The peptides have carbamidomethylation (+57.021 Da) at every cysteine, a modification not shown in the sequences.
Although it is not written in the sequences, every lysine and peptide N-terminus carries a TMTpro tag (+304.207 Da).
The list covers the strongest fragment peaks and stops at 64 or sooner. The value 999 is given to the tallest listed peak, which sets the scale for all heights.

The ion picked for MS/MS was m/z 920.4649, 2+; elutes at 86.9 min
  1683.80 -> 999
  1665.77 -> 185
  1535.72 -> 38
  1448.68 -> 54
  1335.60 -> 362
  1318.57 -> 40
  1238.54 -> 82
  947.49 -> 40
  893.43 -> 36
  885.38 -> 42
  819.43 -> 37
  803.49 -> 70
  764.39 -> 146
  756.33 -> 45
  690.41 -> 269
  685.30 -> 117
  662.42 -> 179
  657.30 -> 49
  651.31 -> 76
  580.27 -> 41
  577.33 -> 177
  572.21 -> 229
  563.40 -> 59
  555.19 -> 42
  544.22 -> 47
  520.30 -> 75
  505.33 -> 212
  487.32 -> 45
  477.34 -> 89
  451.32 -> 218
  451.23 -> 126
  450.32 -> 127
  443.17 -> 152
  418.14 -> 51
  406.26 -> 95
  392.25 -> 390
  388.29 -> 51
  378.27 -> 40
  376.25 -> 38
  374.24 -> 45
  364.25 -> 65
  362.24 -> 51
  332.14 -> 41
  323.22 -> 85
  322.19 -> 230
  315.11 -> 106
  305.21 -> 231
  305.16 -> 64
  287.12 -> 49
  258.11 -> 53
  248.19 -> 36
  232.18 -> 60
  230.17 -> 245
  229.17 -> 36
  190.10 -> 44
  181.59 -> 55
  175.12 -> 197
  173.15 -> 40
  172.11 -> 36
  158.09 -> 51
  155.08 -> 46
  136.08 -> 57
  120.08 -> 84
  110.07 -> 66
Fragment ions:
mz,ion
175.12,y1
322.19,y2
451.23,y3
580.27,y4
651.31,y5
764.39,y6
893.43,y7
1238.54,y10
1335.60,y11
1448.68,y12
392.25,b1
505.33,b2
819.43,b5
947.49,b6
158.09,y1-NH3
305.16,y2-NH3
1318.57,y11-NH3
487.32,b2-H2O
364.25,a1
477.34,a2
315.11,int(PGC)
418.14,int(CQE)
443.17,int(PGCQ)
572.21,int(PGCQE)
685.30,int(PGCQEI)
120.08,immonium F
305.21,cleaved tag
Matches:
* SLPGCQEIAEEFR (high)
Monoisotopic mass: 1838.9157 Da
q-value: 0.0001
Source protein: Polyhomeotic-like protein 2 (Phc2, Q9QWH1)
Position in protein: 797-809
Protein's organism: Mus musculus
Neutral mass: 1838.915 Da
Stretches of unproven order: G4-C5

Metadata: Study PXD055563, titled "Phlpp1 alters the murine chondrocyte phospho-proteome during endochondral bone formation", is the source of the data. The sample was obtained from Mus musculus. Digestion was done with trypsin. The instrument was Orbitrap Fusion Lumos.